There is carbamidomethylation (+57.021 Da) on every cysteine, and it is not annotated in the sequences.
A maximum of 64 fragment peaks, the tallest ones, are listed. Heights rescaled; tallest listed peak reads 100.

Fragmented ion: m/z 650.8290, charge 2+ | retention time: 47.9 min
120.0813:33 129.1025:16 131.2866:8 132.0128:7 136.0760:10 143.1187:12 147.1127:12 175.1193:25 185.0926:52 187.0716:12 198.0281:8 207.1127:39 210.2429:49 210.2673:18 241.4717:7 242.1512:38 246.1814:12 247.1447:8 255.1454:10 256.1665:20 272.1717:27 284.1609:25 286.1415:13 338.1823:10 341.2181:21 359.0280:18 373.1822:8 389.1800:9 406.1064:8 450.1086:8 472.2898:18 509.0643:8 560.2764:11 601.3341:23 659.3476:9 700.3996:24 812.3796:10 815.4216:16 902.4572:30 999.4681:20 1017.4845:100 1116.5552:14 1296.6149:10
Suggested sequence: [Acetyl]-AAVDSDVESLPR
Probability correct: 0.90
PTMs: acetylation on the N-terminus; Monoisotopic mass: 1299.6307 Da; Bond coverage: 9 of 11; Source protein: Speckle targeted PIP5K1A-regulated poly(A) polymerase (TUT1, Q9H6E5); Protein positions: 2-13; Organism: Homo sapiens; Observed mass: 1299.643 Da; Residues whose order the peaks leave open: A1-A2, S9-L10
Ion assignments:
y9: 1017.4845
b2: 185.0926
y8: 902.4572
y2: 272.1717
b3: 284.1609
y1: 175.1193
y6: 700.3996
y5: 601.3341
a3: 256.1665
y9-H2O: 999.4681
y4: 472.2898
y7: 815.4216
y10: 1116.5552
int. AVD: 286.1415
y2-NH3: 255.1454

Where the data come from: The material is from Homo sapiens. The sample was digested using trypsin. Mass spectrometer: LTQ Orbitrap. Fragmentation method: HCD.